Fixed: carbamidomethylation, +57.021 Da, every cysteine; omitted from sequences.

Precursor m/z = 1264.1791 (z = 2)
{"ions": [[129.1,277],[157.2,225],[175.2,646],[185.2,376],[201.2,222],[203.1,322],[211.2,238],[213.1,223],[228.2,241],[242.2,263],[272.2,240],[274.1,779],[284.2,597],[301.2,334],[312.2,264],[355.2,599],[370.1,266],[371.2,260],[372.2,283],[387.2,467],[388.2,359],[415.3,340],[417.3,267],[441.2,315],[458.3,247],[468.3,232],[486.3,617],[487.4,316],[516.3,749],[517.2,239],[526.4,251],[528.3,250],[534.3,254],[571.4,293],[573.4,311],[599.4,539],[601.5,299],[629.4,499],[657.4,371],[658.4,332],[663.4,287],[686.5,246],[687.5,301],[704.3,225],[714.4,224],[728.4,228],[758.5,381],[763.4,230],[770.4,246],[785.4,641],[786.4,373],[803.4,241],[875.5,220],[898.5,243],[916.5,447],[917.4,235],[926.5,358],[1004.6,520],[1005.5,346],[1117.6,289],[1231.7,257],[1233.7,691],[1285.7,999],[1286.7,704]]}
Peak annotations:
  129.1 y1-H2O
  157.2 a2
  185.2 b2
  242.2 y2-H2O
  284.2 b3
  355.2 b4
  441.2 y4-H2O
  458.3 a5
  468.3 b5-H2O
  486.3 b5
  516.3 y5
  517.2 y5 iso1
  571.4 a6
  599.4 b6
  629.4 y6
  728.4 b7
  758.5 y7
  785.4 b8
  786.4 b8 iso1
  898.5 b9-H2O
  916.5 b9
  917.4 b9 iso1
  1285.7 y12
  1286.7 y12 iso1
Matches:
- ALVAMLEGMVAGVPITSEEIGAQLK, secure, 99%
Modified residues: none
Theoretical neutral mass: 2526.3437 Da
Precursor mass error: -0.0 ppm
Matched intensity: 45%
Measured neutral mass: 2526.344 Da

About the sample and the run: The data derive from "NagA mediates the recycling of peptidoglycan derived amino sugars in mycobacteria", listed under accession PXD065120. Organism of origin: Mycolicibacterium smegmatis. Experimental condition: material: whole cells; medium: Middlebrook 7H9; time: mid-exponential phase (OD600 0.8); genotype: wild type. The protease used was trypsin. Spectra were acquired on Orbitrap Fusion. Expect fragment mass errors of up to 0.5 m/z.